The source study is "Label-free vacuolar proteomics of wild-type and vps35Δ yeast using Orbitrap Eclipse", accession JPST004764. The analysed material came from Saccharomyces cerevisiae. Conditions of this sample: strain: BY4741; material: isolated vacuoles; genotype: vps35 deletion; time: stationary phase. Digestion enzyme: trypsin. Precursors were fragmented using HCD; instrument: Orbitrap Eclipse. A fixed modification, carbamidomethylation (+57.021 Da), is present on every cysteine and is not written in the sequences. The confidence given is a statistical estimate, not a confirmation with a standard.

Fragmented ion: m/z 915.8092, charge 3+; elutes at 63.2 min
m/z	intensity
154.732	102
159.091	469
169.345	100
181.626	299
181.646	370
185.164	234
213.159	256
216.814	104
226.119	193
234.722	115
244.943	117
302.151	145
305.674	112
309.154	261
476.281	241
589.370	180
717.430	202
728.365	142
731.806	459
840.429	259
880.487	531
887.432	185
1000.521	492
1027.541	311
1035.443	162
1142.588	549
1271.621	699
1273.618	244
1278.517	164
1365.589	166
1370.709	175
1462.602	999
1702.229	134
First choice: IVMGLYGLTTPQTVEN(deam)FYQLTISR
Probability correct: 90%
Molecular formula: C125H197N29O38S; Precursor mass error: -1.4 ppm; Share of listed intensity explained: 41%; Bond coverage: 9 of 23; Protein's organism: Saccharomyces cerevisiae
What each peak is: 185.164 = a2+, 213.159 = b2+, 302.151 = int. MGL, 476.281 = y4+, 589.370 = y5+, 717.430 = y6+, 840.429 = y14-NH3++, 880.487 = y7+, 1027.541 = y8+, 1142.588 = y9+, 1271.621 = y10+, 1370.709 = y11+